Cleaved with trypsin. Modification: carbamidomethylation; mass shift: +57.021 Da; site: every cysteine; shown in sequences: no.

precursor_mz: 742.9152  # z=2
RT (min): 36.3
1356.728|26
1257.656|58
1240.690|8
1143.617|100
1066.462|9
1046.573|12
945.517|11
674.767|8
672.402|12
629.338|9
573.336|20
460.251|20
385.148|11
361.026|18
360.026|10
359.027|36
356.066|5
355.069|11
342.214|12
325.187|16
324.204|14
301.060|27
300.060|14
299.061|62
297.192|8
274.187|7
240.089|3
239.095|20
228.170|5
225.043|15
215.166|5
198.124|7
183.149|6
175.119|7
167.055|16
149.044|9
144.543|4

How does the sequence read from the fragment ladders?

The precursor m/z of 742.9152 at charge 2+ translates to a neutral mass of 1483.816 Da.

For the y series, read from the C-terminus and start from water plus a proton (19.018):
y1 175.119: +156.101 = R
y(n) 460.251: +285.132 = a gap that may be E + R, or V + W (this step gives no order)
y(n) 573.336: +113.085 = L/I
y(n) 672.402: +99.066 = V
y(n) 945.517: +273.115 = a gap that may be C(+57.02) + L/I, or S + W (this step gives no order)
y(n) 1046.573: +101.056 = T
y(n) 1143.617: +97.044 = P
y(n) 1257.656: +114.039 = N
y(n) 1356.728: +99.072 = V
From the last y ion to the whole peptide (MH+): 128.10 = K

The b ladder begins at 1.007 (a proton) and is read from the N-terminus:
b2 228.170: +227.163 = a gap that may be K + V (this step gives no order)
b3 342.214: +114.044 = N

Sequence with mass gaps: KVNPT[273.115 Da]VL[285.132 Da]R. L is written for L/I.

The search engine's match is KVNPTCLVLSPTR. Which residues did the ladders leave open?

- C[Carbamidomethyl]L: calculated 273.115, observed 273.115
- SPT: calculated 285.132, observed 285.132
The whole peptide comes to 1483.818 Da, against 1483.816 measured.

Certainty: 0.99
Matched peaks:
* 1143.617 = y10
* 1257.656 = y11
* 1356.728 = y12
* 573.336 = y5
* 460.251 = y4
* 325.187 = b3-NH3
* 324.204 = b3-H2O
* 672.402 = y6
* 342.214 = b3
* 1046.573 = y9
* 945.517 = y8
* 629.338 = y11++
* 175.119 = y1
* 228.170 = b2